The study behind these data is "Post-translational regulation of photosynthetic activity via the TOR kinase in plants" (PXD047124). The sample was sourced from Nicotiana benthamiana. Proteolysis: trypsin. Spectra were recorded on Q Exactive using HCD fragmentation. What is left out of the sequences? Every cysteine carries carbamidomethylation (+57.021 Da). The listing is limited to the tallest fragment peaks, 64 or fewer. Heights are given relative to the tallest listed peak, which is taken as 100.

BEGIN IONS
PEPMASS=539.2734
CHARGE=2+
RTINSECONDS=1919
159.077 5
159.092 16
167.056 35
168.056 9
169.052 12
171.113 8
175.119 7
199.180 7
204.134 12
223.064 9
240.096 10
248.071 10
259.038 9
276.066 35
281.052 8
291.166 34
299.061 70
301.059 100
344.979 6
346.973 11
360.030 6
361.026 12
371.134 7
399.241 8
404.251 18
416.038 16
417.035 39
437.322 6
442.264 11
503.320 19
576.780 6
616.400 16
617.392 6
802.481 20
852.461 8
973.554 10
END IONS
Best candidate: DCWLVISGK
How sure: 99%
Other candidates: none found
Chemical formula: C48H76N12O14S
Calculated monoisotopic mass: 1076.5325 Da
Matched intensity: 30%
Bonds covered: 6 of 8
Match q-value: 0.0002
Interpreted peaks: 204.134 = y2 +GK; 291.166 = y3 +S; 404.251 = y4 +I; 503.320 = y5 +V; 616.400 = y6 +L; 802.481 = y7 +W; 276.066 = b2 +DC; 248.071 = a2; 399.241 = int. WLV; 159.092 = imm W